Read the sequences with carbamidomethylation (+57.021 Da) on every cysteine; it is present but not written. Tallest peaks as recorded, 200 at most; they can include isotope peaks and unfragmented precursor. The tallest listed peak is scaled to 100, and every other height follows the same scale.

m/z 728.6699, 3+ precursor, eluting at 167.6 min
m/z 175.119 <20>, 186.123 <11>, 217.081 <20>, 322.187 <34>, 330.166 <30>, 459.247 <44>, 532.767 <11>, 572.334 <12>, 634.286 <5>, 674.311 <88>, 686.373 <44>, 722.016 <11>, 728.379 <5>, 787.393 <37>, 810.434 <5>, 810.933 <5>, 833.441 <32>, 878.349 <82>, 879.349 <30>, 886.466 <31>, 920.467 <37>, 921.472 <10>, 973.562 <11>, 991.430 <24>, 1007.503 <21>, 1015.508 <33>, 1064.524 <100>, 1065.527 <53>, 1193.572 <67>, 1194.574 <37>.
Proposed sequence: DEDKADGFIEGSSFNLHFR (99%)
Elemental formula: C96H138N26O33
Calculated mass: 2182.9920 Da
Precursor error: -1.9 ppm
Share of listed intensity explained: 71%
Backbone bonds with an ion: 11 of 18
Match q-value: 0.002
Protein's organism: Pseudomonas putida
Observed mass: 2182.988 Da
Specificity: one end was not made by the enzyme
Ions assigned:
m/z 1064.524: y9
m/z 878.349: b8
m/z 1193.572: y10
m/z 1065.527: y9+i
m/z 686.373: y5
m/z 459.247: y3
m/z 1194.574: y10+i
m/z 920.467: y7
m/z 322.187: y2
m/z 833.441: y6
m/z 879.349: b8+i
m/z 991.430: b9
m/z 1007.503: y8
m/z 217.081: a2
m/z 175.119: y1
m/z 572.334: y4
m/z 532.767: y9^2
m/z 921.472: y7+i

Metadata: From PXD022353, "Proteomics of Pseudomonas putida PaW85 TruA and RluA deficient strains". Taxonomy: Pseudomonas putida KT2440. Conditions of this sample: strain: PaW85 (KT2440 isogenic); material: whole cells; genotype: truA deletion; medium: M9 glucose + casamino acids; time: mid-log phase. Digestion of the proteins employed trypsin. Analysis was carried out on LTQ Orbitrap XL.